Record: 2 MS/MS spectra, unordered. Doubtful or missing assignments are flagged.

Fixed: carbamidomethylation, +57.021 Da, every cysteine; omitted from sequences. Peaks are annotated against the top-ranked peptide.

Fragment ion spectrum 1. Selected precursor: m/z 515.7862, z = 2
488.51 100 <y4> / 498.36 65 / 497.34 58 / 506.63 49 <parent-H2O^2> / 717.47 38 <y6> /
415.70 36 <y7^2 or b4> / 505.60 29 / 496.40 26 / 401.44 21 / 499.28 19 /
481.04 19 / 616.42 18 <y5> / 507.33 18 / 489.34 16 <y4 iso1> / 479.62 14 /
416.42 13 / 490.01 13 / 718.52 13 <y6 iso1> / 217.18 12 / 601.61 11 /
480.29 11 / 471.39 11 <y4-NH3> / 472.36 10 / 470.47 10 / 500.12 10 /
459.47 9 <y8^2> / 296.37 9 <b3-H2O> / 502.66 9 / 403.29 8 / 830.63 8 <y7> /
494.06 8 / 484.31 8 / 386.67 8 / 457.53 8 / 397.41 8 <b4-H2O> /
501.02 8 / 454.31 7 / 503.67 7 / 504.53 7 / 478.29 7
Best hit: LSITQGQQR (0.99)

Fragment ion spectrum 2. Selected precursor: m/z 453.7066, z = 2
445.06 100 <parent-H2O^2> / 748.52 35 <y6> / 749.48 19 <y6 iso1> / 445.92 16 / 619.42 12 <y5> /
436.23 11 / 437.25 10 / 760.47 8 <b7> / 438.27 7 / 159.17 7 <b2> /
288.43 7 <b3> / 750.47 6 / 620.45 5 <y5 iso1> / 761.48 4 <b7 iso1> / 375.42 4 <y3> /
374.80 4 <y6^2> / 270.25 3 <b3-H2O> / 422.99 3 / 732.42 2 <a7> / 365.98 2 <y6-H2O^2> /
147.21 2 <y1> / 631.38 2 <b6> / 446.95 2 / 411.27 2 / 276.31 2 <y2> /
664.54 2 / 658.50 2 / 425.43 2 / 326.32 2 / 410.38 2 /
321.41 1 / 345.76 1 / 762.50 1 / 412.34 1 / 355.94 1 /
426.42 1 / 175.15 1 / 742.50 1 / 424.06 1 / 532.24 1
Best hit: GTEDEVEK (0.80)

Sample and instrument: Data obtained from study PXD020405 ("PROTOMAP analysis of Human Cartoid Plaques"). Organism of origin: Homo sapiens. 100 µg protein extract separated on 10% SDS-PAGE; each lane cut into 22 bands, in-gel trypsin digestion; label-free LC-MS/MS on LTQ or LTQ Orbitrap Velos. Experimental condition: material: carotid atherosclerotic plaque tissue; clinical group: carotid atherosclerosis; method: SDS-PAGE in-gel tryptic digest, label-free LC-MS/MS; fraction: gel band 14. Enzyme used for proteolysis: trypsin. Peptides were fragmented with CID. Expect fragment mass errors of up to 0.5 m/z.